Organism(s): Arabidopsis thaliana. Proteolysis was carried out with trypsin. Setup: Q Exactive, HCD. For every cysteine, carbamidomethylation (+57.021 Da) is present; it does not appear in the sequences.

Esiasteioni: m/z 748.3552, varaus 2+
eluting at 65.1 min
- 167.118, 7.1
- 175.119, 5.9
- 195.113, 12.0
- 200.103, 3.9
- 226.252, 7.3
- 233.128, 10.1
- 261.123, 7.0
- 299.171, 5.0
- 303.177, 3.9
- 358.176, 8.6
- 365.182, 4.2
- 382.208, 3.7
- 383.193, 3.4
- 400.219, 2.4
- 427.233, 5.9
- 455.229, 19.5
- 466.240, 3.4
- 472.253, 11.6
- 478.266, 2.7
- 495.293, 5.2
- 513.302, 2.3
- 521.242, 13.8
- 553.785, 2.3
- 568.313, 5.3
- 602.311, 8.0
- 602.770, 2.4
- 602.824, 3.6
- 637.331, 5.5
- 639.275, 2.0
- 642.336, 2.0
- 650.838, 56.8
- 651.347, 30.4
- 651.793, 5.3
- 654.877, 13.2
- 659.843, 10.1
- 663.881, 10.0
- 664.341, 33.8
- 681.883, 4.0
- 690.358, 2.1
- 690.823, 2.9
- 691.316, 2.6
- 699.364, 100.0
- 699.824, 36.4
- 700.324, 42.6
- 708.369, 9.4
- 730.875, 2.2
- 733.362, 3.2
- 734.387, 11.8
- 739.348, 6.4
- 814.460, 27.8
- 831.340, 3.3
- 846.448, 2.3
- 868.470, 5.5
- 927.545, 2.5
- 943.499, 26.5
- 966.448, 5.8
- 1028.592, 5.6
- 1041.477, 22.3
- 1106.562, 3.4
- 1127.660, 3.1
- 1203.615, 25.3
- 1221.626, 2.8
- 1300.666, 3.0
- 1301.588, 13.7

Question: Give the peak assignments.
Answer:
mz,ion
175.119,y(1)+ +R
303.177,y(2)+ +Q
466.240,y(3)+ +Y
664.341,y(5)+ +PT
831.340,y(6)+ +S(+79.97)
1041.477,y(8)+ +PI
521.242,y(8)++
602.770,y(9)++ +Y
1301.588,y(10)+ +P
699.824,y(11)++ +P
195.113,b(2)+ +PP
455.229,b(4)+ +PY
733.362,y(6)-H3PO4+
846.448,y(7)-H3PO4+
943.499,y(8)-H3PO4+
472.253,y(8)-H3PO4++
1106.562,y(9)-H3PO4+
553.785,y(9)-H3PO4++
1203.615,y(10)-H3PO4+
602.311,y(10)-H3PO4++
1300.666,y(11)-H3PO4+
650.838,y(11)-H3PO4++
690.823,y(11)-H2O++
691.316,y(11)-NH3++
734.387,b(7)-H3PO4+
167.118,a(2)+
427.233,a(4)+
699.364,precursor-H3PO4++
739.348,precursor-H2O++
233.128,internal PY-CO
261.123,internal PY
358.176,internal PPY
568.313,internal PPYPI
700.324,y(11)++ iso1

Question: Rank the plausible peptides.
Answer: PPPYPIS(+79.97)PTYQR
How sure: very high, 99%
Other candidates: n/a

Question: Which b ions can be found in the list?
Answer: b2 and b4.

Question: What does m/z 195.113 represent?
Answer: Assignment for m/z 195.113: b(2)+, i.e. the first 2 residues (PP), charge 1+.